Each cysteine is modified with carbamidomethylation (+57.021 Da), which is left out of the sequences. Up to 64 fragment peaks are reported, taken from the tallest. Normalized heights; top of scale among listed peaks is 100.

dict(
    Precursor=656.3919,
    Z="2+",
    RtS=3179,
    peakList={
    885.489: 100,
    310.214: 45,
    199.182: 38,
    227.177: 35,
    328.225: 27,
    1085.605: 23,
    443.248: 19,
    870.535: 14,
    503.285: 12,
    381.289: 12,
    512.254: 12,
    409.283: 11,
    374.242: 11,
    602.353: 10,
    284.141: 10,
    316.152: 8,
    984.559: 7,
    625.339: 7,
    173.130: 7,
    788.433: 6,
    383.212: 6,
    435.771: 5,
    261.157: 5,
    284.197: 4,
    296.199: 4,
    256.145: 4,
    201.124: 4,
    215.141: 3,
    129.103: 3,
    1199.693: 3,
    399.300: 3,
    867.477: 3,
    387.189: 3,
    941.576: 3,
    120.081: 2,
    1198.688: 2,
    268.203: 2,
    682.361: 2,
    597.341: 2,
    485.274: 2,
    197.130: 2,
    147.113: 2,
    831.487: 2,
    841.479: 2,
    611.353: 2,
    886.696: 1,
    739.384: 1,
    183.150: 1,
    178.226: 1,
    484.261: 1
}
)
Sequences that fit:
1. ILTVPWVELGGK	0.99
PTMs: none | Share of listed intensity explained: 85% | Backbone bonds with an ion: 10 of 11 | Neutral mass: 1310.769 Da | Peptide ends: one end was not made by the enzyme | Residues whose order the peaks leave open: none
Identified fragments:
147.11: y1
261.16: y3
374.24: y4
503.29: y5
602.35: y6
788.43: y7
885.49: y8
443.25: y8²⁺
984.56: y9
1085.61: y10
1198.69: y11
227.18: b2
328.23: b3
129.10: y1-H2O
485.27: y5-H2O
867.48: y8-H2O
310.21: b3-H2O
409.28: b4-H2O
199.18: a2
173.13: internal-TV-CO
197.13: internal-VP
201.12: internal-TV
215.14: internal-LT
256.15: internal-PW-CO
284.14: internal-PW
383.21: internal-VPW
484.26: internal-TVPW
512.25: internal-PWVE
625.34: internal-PWVEL
682.36: internal-PWVELG
1199.69: y11+i

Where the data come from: Sample conditions: run type: standard; material: synthetic tryptic peptide pool. Instrument and fragmentation method: Orbitrap Fusion ETD, HCD. Source: synthetic peptides.